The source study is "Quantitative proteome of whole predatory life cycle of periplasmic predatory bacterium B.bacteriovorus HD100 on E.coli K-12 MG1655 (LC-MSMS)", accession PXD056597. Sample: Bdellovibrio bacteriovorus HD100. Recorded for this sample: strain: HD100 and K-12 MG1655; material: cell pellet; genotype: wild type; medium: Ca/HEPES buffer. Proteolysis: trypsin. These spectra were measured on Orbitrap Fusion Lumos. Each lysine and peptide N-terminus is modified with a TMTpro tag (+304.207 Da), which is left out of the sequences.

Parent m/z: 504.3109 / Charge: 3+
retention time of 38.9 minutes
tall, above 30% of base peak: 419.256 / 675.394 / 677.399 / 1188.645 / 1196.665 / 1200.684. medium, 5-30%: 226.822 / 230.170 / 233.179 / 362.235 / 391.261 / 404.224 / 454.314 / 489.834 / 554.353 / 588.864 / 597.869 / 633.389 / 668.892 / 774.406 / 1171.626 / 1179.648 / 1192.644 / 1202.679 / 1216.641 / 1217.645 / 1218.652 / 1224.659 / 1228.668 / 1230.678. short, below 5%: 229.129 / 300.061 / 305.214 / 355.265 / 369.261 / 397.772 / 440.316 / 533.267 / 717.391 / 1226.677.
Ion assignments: 404.224 = y4, 597.869 = b6^2, 774.406 = y8, 554.353 = b5^2, 633.389 = b7^2, 489.834 = b4^2, 454.314 = b3^2, 588.864 = b6-H2O^2, 369.261 = b1^2, 533.267 = y5, 305.214 = tag ion, 397.772 = b2^2, 229.129 = y2-NH3, 717.391 = y7
Proposed sequence: KGLAESAAR 99%
Chemical formula: C53[13C]14H117N15[15N]4O19
Theoretical neutral mass: 1509.9124 Da
Precursor error: -1.0 ppm
Explained intensity: 20%
Bond coverage: 7 of 8
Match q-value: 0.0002
Protein match: Small ribosomal subunit protein bS6 (rpsF, Q6MRP3)
Residues: 114-122
Organism: Bdellovibrio bacteriovorus
Neutral mass: 1509.911 Da